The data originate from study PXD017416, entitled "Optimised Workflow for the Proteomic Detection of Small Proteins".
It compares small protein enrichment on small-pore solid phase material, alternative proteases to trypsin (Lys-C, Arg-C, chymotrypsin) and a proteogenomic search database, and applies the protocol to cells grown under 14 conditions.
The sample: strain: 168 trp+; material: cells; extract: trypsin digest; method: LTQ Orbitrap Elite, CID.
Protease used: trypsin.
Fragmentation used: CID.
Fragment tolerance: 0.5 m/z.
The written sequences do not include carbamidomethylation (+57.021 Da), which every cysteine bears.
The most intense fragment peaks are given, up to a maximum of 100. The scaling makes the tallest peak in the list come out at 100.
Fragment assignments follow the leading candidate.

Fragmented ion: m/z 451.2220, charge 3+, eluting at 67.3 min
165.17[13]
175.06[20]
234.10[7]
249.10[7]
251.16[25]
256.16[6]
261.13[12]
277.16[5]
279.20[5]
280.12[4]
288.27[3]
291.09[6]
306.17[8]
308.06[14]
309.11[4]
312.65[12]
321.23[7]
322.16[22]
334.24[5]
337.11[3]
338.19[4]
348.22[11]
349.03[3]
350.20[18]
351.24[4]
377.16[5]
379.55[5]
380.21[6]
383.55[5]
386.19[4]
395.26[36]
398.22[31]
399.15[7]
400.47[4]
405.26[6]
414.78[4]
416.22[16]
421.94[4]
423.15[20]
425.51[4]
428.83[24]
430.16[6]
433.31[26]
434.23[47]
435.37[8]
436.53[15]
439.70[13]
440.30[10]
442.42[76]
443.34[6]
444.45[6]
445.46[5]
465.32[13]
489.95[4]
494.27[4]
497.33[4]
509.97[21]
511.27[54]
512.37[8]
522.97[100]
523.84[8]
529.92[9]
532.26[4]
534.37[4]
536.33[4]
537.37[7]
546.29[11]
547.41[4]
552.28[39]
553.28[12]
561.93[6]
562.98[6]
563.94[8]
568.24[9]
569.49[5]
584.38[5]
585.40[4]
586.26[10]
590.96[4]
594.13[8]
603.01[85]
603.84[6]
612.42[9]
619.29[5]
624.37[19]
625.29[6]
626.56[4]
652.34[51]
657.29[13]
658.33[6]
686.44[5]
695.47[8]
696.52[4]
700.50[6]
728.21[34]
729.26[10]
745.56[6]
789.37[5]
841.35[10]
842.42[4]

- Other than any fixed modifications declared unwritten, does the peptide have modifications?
  No, there is none to report.

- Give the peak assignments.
  y2 (261.13); b2 (308.06); y5++ (312.65); y6++ (348.22); y3-H2O (380.21); a3 (395.26); y3 (398.22); y3 isotope (399.15); b3 (423.15); y8++ (465.32); y4-NH3 (494.27); y4 (511.27); y4 isotope (512.37); y9++ (522.97); b9++ (546.29); b4-H2O (568.24); b4 (586.26); y10++ (603.01); y5 (624.37); y5 isotope (625.29); b5 (657.29); b5 isotope (658.33); y6 (695.47); y6 isotope (696.52); b6 (728.21); b6 isotope (729.26); b7 (841.35); b7 isotope (842.42)

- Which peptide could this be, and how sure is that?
  FCDYAAILHNK, confident

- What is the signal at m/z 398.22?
  The ion observed at m/z 398.22 is y3. It represents the last 3 residues (HNK), charge 1+.

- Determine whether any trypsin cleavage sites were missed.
  None.

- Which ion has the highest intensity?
  What appears at m/z 522.97 is y9++, namely the last 9 residues (DYAAILHNK), charge 2+.